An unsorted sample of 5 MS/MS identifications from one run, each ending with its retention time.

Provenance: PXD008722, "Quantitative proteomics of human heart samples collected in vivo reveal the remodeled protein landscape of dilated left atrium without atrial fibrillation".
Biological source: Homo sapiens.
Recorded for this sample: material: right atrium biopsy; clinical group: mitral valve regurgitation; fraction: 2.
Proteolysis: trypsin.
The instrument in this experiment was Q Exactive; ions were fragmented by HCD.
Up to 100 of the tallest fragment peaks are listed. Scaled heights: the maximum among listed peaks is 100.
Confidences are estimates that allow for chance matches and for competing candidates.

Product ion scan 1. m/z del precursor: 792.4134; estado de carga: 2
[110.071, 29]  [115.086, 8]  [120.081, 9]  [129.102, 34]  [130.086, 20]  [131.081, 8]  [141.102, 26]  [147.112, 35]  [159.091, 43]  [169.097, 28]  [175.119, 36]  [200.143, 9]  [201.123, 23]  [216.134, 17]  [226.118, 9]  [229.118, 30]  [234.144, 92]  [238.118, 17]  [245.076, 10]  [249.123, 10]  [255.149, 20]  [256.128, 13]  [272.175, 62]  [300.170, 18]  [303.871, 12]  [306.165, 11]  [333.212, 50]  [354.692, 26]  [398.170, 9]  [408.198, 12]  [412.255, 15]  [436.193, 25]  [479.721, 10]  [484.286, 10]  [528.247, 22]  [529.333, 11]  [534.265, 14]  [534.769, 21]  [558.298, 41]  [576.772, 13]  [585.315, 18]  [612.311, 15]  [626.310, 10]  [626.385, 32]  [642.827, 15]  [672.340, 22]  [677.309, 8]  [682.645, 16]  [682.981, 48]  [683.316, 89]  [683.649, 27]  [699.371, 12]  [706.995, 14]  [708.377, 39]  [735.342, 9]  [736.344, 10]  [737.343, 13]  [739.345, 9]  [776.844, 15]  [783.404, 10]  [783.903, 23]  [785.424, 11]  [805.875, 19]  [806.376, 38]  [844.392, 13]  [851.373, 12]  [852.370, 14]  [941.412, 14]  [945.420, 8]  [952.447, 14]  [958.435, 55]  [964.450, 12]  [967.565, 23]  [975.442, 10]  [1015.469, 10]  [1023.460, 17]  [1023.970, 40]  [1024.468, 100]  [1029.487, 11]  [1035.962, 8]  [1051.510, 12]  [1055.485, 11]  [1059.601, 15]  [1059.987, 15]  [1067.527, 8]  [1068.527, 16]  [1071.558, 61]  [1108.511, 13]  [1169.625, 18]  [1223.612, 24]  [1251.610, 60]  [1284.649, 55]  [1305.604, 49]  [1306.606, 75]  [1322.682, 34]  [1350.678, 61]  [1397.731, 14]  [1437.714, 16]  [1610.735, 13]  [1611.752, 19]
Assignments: y1 +K at 147.112, y2 +S at 234.144, y3 +V at 333.212, y5 +PV at 529.333, y6 +P at 626.385, y9 +ARN at 967.565, y9^2 at 484.286, y11 +SD at 1169.625, y11^2 at 585.315, y12 +D at 1284.649, y12^2 at 642.827, y13 +L at 1397.731, y13^2 at 699.371, b2 +WL at 300.170, b7 at 844.392, b8 +N at 958.435, b8^2 at 479.721, b9 +P at 1055.485, b9^2 at 528.247, b10^2 +P at 576.772, b11 +V at 1251.610, b11^2 at 626.310, b12 +V at 1350.678, b13 +S at 1437.714, y1-18 at 129.102, y1-17 at 130.086, y2-18 at 216.134, b8-17 at 941.412, a2 at 272.175, a11 at 1223.612, a12 at 1322.682, parent-18^2 at 783.404, parent-17^2 at 783.903, imm. W at 159.091
Proposed peptide: WLDSDARNPPVVSK (prob. 99%)
RT: 30.4 min

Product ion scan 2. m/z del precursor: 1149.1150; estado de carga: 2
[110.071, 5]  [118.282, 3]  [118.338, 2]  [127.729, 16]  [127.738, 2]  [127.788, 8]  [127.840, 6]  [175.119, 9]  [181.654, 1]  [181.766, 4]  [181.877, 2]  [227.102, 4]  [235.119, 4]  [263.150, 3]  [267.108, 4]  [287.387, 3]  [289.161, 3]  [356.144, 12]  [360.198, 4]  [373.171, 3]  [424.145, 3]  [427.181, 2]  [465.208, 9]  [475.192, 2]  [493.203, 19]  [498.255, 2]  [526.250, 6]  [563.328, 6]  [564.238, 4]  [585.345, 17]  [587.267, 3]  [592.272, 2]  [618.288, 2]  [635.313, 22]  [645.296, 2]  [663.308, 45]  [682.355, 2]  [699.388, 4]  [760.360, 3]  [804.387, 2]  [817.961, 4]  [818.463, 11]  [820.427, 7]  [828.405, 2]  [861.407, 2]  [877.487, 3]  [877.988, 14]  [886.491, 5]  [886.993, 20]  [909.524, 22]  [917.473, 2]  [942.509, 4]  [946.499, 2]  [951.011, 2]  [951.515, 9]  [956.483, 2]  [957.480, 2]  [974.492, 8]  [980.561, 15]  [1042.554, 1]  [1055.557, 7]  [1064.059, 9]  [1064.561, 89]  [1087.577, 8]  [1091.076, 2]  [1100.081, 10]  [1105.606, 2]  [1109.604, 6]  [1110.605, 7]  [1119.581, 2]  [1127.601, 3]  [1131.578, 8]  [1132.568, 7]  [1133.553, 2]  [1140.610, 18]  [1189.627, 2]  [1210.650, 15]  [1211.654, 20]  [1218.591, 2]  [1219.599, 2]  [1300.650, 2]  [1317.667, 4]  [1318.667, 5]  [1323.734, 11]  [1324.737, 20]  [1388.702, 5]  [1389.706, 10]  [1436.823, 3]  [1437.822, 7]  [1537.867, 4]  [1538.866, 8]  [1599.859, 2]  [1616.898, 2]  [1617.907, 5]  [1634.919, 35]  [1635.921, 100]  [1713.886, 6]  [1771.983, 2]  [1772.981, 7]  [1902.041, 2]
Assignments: y1 +R at 175.119, y2 +N at 289.161, y3 +A at 360.198, y5 +PK at 585.345, y6 +N at 699.388, y8 +PL at 909.524, y9 +A at 980.561, y10 +E at 1109.604, y11 +T at 1210.650, y12 +L at 1323.734, y13 +L at 1436.823, y14 +T at 1537.867, y15 +P at 1634.919, y15^2 at 817.961, y16 +H at 1771.983, y16^2 at 886.491, y17^2 +E at 951.011, y19^2 +PE at 1064.059, b5 at 526.250, b6 +H at 663.308, b7 +P at 760.360, b8 +T at 861.407, b9 +L at 974.492, b10 +L at 1087.577, b12 +TE at 1317.667, b13 +A at 1388.702, y6-17 at 682.355, y15-18 at 1616.898, y16-18^2 at 877.487, y17-17^2 at 942.509, b6-18 at 645.296, b9-18 at 956.483, a5 at 498.255, a6 at 635.313, a9 at 946.499, parent-17^2 at 1140.610, int PEE at 356.144, int APEE at 427.181, int EHPT at 465.208, int PEEH at 493.203, imm. H at 110.071, b9-18 M+1 at 957.480, y10 M+1 at 1110.605, y11 M+1 at 1211.654, b12 M+1 at 1318.667
Proposed peptide: VAPEEHPTLLTEAPLNPKANR (prob. 99%)
RT: 33.4 min

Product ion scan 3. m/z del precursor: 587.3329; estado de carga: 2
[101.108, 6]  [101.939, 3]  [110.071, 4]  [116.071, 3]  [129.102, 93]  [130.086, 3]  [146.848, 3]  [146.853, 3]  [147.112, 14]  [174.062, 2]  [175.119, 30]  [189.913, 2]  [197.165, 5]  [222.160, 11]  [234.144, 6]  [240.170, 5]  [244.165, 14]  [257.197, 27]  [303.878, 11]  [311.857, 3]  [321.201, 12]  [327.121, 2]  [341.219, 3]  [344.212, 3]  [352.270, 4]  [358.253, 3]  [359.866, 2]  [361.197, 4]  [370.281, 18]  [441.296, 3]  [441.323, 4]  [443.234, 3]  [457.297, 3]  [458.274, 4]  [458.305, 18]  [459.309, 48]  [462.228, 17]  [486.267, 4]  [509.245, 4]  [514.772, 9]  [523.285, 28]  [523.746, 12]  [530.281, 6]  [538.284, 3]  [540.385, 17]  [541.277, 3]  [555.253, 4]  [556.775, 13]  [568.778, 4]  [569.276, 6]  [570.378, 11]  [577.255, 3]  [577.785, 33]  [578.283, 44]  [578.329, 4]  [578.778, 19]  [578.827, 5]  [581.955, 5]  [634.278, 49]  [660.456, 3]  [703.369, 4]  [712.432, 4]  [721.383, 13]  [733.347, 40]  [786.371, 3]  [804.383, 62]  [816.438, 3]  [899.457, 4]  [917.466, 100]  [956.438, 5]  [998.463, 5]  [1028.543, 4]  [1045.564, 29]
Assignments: y1 +K at 147.112, y2 +S at 234.144, y4 +NN at 462.228, y5 +D at 577.255, y6 +G at 634.278, y7 +V at 733.347, y8 +A at 804.383, y9 +L at 917.466, y10 +K at 1045.564, y10^2 at 523.285, b2 +KK at 257.197, b3 +L at 370.281, b5 +AV at 540.385, b7 +GD at 712.432, y1-18 at 129.102, y1-17 at 130.086, y8-18 at 786.371, y9-18 at 899.457, y10-17 at 1028.543, y10-17^2 at 514.772, b2-17 at 240.170, b3-18 at 352.270, a1 at 101.108, parent-18^2 at 578.329, int LAVG at 341.219, parent-18^2 M+1 at 578.827
Proposed peptide: KKLAVGDNNSK (prob. 99%)
RT: 2.8 min

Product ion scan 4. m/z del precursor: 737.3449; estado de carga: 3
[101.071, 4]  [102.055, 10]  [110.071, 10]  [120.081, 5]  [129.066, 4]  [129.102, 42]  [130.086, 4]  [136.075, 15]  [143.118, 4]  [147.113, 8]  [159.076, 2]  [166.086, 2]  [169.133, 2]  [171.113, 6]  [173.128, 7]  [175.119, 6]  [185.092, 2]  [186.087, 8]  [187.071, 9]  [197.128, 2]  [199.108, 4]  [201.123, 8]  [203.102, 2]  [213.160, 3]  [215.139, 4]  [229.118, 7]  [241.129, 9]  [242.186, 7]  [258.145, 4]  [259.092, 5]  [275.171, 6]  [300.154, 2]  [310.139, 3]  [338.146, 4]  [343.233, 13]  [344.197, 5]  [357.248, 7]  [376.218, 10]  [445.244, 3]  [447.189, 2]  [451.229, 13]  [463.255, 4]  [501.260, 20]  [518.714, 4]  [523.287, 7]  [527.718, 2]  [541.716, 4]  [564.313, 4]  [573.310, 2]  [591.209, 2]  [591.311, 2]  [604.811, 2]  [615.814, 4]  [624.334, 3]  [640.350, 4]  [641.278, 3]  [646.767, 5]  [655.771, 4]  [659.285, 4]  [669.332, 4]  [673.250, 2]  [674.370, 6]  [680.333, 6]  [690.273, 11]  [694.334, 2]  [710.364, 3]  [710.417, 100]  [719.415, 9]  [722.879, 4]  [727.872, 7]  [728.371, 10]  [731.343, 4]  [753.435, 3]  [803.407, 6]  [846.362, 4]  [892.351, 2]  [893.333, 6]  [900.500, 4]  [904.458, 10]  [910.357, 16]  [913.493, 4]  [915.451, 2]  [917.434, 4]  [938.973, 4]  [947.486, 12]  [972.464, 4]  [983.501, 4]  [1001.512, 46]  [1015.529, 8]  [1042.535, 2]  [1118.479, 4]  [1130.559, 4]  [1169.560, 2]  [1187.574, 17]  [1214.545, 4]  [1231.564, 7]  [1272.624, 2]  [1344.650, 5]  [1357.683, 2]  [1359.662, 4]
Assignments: y1 +K at 147.113, y3 +PV at 343.233, y6 +TTE at 674.370, y7 +E at 803.407, y8 +T at 904.458, y9 +P at 1001.512, y9^2 at 501.260, y10 +E at 1130.559, y11 +G at 1187.574, y13 +GI at 1357.683, b4 at 447.189, b6 +NE at 690.273, b8 +YG at 910.357, y1-18 at 129.102, y1-17 at 130.086, y9-18 at 983.501, y11-18 at 1169.560, b6-17 at 673.250, b8-64 at 846.362, b8-18 at 892.351, b8-17 at 893.333, parent-18^3 at 731.343, int IGE at 300.154, int PTETTE at 659.285, imm. E at 102.055, imm. Y at 136.075
Proposed peptide: VM(+15.99)AENEYGIGEPTETTEPVK (prob. 98%)
RT: 35.3 min

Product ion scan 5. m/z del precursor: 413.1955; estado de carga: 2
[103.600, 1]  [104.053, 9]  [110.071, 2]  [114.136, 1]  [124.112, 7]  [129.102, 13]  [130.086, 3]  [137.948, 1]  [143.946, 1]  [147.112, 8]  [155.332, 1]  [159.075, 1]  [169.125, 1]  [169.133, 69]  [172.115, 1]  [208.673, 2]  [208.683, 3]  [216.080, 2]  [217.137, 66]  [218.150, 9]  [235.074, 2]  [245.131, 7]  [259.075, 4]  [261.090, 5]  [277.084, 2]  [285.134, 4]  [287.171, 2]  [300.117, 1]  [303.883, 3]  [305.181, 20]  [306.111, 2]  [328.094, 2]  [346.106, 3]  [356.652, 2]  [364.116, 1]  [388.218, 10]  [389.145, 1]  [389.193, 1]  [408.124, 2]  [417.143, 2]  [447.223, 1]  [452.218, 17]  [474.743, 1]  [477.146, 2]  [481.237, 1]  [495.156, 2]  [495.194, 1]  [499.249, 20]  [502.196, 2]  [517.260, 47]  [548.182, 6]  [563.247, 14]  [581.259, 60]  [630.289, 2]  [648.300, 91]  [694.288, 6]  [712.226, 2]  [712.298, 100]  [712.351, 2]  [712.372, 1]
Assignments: y1 +K at 147.112, y2 +A at 218.150, y3 +S at 305.181, y4 +M(+15.99) at 452.218, y5 +E at 581.259, y6 +M at 712.298, y6^2 at 356.652, b2 +IM at 245.131, y1-18 at 129.102, y1-17 at 130.086, y3-18 at 287.171, y4-64 at 388.218, y5-64 at 517.260, y5-18 at 563.247, y6-64 at 648.300, y6-18 at 694.288, a2 at 217.137, int SA at 159.075, int M(+15.99)S at 235.074, int EM(+15.99)-18 at 259.075, int ME at 261.090, int EM(+15.99) at 277.084, int M(+15.99)SA at 306.111, int EM(+15.99)S-18 at 346.106, int EM(+15.99)S at 364.116, int MEM(+15.99) at 408.124, int MEM(+15.99)S at 495.156, imm. M at 104.053
Proposed peptide: IMEM(+15.99)SAK (prob. 99%)
RT: 7.9 min